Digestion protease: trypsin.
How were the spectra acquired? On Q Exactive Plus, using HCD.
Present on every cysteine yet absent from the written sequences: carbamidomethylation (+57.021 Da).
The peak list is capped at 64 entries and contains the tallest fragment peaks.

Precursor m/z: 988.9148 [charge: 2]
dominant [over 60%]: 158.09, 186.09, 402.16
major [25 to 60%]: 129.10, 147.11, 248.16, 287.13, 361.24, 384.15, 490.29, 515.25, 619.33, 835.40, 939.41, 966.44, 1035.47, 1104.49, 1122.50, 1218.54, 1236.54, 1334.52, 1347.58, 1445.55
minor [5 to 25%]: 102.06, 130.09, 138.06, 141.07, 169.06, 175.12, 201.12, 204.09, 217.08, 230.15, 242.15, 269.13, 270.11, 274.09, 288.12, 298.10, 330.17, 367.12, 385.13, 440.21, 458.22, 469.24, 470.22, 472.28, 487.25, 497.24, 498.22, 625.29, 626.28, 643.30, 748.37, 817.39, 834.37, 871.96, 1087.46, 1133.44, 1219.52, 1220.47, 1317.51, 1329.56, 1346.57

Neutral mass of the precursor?
Mass (neutral) 1975.815 Da, computed as (m/z − 1.00728) × 2.

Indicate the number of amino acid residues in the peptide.
A total of 17 residues.

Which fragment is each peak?
y1 +K 147.11 | y2 +T 248.16 | y3 +L 361.24 | y4 +E 490.29 | y5 +E 619.33 | y6 +E 748.37 | y7 +S 835.40 | y8 +M 966.44 | y9 +S[+79.9663] 1133.44 | y10 +S 1220.47 | y11 +N 1334.52 | b2 +NA 186.09 | b3 +T 287.13 | b4 +D 402.16 | b5 +L 515.25 | b6 +Q 643.30 | y1-H2O 129.10 | y1-NH3 130.09 | y2-H2O 230.15 | y4-H2O 472.28 | y7-H2O 817.39 | y9-H3PO4 1035.47 | y10-H3PO4 1122.50 | y11-H3PO4 1236.54 | y12-NH3 1445.55 | b2-NH3 169.06 | b3-H2O 269.13 | b3-NH3 270.11 | b4-H2O 384.15 | b4-NH3 385.13 | b5-H2O 497.24 | b5-NH3 498.22 | b6-H2O 625.29 | b6-NH3 626.28 | a2 158.09 | a5 487.25 | int(TD) 217.08 | int(LQ) 242.15 | int(ATD) 288.12 | int(TDL) 330.17 | int(TDLQ) 458.22 | imm E 102.06

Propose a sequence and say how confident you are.
NATDLQNSS[+79.9663]MSEEELTK
P(correct): 95%
Other contenders: none in contention

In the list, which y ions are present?
y1, y2, y3, y4, y5, y6, y7, y8, y9, y10 and y11.

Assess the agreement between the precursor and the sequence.
The computed m/z is 988.9114; the error is therefore +3.5 ppm.

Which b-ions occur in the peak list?
b2, b3, b4, b5 and b6.

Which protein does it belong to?
Peroxisomal biogenesis factor 19 (PEX19, P40855), residues 139 to 155.